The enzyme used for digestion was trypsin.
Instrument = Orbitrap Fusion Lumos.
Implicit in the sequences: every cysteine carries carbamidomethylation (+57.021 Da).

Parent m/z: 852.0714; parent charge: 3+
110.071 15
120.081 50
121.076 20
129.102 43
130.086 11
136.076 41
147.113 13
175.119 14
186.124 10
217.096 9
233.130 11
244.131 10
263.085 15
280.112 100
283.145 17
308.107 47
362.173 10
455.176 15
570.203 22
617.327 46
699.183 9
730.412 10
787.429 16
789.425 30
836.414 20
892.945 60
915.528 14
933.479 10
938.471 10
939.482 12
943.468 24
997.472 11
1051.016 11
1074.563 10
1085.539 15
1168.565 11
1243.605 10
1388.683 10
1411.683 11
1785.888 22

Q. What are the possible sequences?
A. CFFDVTPYIDDEHKGLPTASNK (prob. 0.99)

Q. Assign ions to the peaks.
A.
Imm-H 110.071
Imm-F 120.081
y1-H2O+ 129.102
y1-NH3+ 130.086
Imm-Y 136.076
y1+ 147.113
int. KG 186.124
y2-NH3+ 244.131
a2+ 280.112
b2+ 308.107
int. FDV 362.173
b3+ 455.176
b4+ 570.203
y6+ 617.327
y7+ 730.412
y8+ 787.429
y16++ 892.945
y9+ 915.528
y17++ 943.468
y13+ 1411.683

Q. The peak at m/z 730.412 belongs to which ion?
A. m/z 730.412 represents y7+, namely the last 7 residues (LPTASNK), charge 1+.

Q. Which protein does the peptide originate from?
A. T9SS C-terminal target domain-containing protein (CTM59_08490, A0A2M8TJR0), residues 437 to 458 (shared; other genes: 9).

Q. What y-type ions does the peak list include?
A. y1, y6, y7, y8, y9, y13, y16 and y17.

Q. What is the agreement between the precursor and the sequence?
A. The error is +3.0 ppm, given a calculated m/z of 852.0688.